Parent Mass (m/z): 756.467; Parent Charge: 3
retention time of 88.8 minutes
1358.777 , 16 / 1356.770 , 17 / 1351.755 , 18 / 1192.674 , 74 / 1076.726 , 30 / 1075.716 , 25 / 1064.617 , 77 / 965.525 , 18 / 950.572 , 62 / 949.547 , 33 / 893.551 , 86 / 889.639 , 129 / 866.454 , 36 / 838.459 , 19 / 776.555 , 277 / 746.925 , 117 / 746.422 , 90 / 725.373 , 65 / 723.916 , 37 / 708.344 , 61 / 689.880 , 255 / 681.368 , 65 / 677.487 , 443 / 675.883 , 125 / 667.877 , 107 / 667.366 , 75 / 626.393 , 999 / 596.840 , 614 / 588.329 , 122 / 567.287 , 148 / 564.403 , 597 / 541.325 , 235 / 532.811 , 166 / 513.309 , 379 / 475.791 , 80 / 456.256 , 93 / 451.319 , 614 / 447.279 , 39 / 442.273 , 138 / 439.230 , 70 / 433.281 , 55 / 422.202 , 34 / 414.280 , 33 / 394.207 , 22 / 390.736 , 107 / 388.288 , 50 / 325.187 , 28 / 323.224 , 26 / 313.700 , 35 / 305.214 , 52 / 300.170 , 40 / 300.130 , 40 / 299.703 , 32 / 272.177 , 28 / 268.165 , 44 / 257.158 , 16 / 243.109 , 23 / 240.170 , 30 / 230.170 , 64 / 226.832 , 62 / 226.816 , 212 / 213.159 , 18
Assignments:
- b3, 626.393
- y1, 451.319
- b9 2+, 596.840
- y2, 564.403
- y3, 677.487
- b2, 513.309
- y4, 776.555
- b10 2+, 689.880
- b8 2+, 532.811
- internal PGLGNQ, 567.287
- b1, 442.273
- y5, 889.639
- b9-NH3 2+, 588.329
- b11 2+ iso1, 746.925
- b5 2+, 390.736
- b11 2+, 746.422
- b6, 893.551
- b7 2+, 475.791
- b8, 1064.617
- b9, 1192.674
- internal PGLGN, 439.230
- b10-NH3 2+, 681.368
- b7, 950.572
- tag ion, 305.214
- internal LPG, 268.165
- internal GNQ, 300.130
- internal WL, 300.170
- b6 2+, 447.279
- b3 2+, 313.700
- a1, 414.280
- y6 iso1, 1076.726
- internal WL-CO, 272.177
- internal PGLG, 325.187
- y6, 1075.716
- internal NQ, 243.109
- internal LV, 213.159
- b2 2+, 257.158
Ranking:
* [TMTpro]-HALPGLGNQWLVLLK[TMTpro] (99%)
Mods: a TMTpro tag on the N-terminus and a TMTpro tag on K15
Theoretical neutral mass: 2266.3811 Da
Intensity explained: 80%
Bonds covered: 13 of 14

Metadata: The protease used was trypsin. Instrument used: Orbitrap Fusion Lumos.